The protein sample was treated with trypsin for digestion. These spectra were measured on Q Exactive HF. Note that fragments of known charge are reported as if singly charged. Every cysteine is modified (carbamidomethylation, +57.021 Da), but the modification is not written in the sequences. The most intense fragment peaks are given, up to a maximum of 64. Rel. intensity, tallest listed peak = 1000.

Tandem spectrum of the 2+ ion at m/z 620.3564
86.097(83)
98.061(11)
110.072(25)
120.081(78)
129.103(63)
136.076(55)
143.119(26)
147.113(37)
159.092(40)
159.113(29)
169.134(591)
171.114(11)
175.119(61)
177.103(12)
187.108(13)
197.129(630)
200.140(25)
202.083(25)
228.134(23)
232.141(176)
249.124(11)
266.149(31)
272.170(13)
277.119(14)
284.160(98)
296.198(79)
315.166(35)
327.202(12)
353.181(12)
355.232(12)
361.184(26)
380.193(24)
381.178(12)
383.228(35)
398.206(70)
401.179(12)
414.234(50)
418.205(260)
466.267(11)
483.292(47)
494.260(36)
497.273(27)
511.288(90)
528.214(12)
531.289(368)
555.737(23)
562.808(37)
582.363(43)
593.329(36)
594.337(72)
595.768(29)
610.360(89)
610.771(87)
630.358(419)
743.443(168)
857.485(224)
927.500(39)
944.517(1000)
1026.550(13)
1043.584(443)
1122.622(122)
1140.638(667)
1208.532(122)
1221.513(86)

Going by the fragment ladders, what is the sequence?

Converting the precursor at m/z 620.3564 (2+) to neutral mass gives 1238.698 Da.

Reading from the C-terminal end, the y series starts at water plus a proton (19.018):
y1 175.119: +156.101 = R
y2 232.141: +57.022 = G
y3 361.184: +129.043 = E
y4 418.205: +57.021 = G
y5 531.289: +113.084 = L/I
y6 630.358: +99.069 = V
y7 743.443: +113.085 = L/I
y8 857.485: +114.042 = N
y9 944.517: +87.032 = S
y10 1043.584: +99.067 = V
y11 1140.638: +97.054 = P
Gap between the last y ion and the whole peptide (MH+): 99.07 = V

The b ions, taken from the N-terminus, build up from a proton (1.007):
b2 197.129: +196.122 = a gap consistent with P + V
b3 296.198: +99.069 = V
b4 383.228: +87.030 = S
b5 497.273: +114.045 = N
b6 610.360: +113.087 = L/I

The matched peptide is VPVSNLVLGEGR, calculated mass 1238.698 Da. The masses do not tell L from I, so that choice is not read from the ladders.

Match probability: 99%
Peak assignments:
175.119  y(1) +R
232.141  y(2) +G
361.184  y(3) +E
418.205  y(4) +G
531.289  y(5) +L
630.358  y(6) +V
743.443  y(7) +L
857.485  y(8) +N
944.517  y(9) +S
1043.584  y(10) +V
1140.638  y(11) +P
197.129  b(2) +VP
296.198  b(3) +V
383.228  b(4) +S
497.273  b(5) +N
610.360  b(6) +L
401.179  y(4)-NH3
1026.550  y(10)-NH3
1122.622  y(11)-H2O
593.329  b(6)-NH3
169.134  a(2)
355.232  a(4)
582.363  a(6)
143.119  int(LG-CO)
159.113  int(VS-CO)
171.114  int(LG)
187.108  int(VS)
200.140  int(NL-CO)
202.083  int(SN)
228.134  int(NL)
266.149  int(PVS-H2O)
284.160  int(PVS)
315.166  int(SNL)
327.202  int(NLV)
398.206  int(PVSN)
414.234  int(VSNL)
511.288  int(PVSNL)
86.097  imm(L/I)